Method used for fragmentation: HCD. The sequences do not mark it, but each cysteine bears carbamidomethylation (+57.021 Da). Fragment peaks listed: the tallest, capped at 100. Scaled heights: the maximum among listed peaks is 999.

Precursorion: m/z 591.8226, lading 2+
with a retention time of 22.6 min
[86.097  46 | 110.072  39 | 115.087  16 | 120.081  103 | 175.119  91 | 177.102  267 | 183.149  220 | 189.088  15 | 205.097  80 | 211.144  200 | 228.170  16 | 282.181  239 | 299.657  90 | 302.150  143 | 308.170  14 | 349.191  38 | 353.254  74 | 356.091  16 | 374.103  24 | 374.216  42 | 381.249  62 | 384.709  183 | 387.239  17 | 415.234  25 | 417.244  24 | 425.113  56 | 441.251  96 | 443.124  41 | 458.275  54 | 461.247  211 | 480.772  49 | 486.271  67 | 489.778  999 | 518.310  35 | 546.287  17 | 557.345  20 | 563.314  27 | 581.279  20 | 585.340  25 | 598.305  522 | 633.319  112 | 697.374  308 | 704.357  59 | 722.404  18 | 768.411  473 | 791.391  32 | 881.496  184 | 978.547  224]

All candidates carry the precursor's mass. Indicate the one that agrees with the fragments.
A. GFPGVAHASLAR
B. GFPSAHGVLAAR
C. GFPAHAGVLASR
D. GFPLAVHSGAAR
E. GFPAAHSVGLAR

D: GFPLAVHSGAAR.

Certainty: 0.99
Annotated peaks: 86.097 immonium L/I | 110.072 immonium H | 120.081 immonium F | 175.119 y(1) | 177.102 a(2) | 183.149 internal PL-CO | 205.097 b(2) | 211.144 internal PL | 282.181 internal PLA | 299.657 y(6)++ | 302.150 b(3) | 308.170 internal AVH | 349.191 y(7)++ | 374.216 y(4) | 381.249 internal PLAV | 384.709 y(8)++ | 387.239 a(4) | 415.234 b(4) | 441.251 y(9)++ | 458.275 a(5) | 461.247 y(5) | 480.772 y(10)-H2O++ | 486.271 b(5) | 489.778 y(10)++ | 518.310 internal PLAVH | 557.345 a(6) | 563.314 y(11)++ | 581.279 y(6)-NH3 | 585.340 b(6) | 598.305 y(6) | 697.374 y(7) | 722.404 b(7) | 768.411 y(8) | 881.496 y(9) | 978.547 y(10)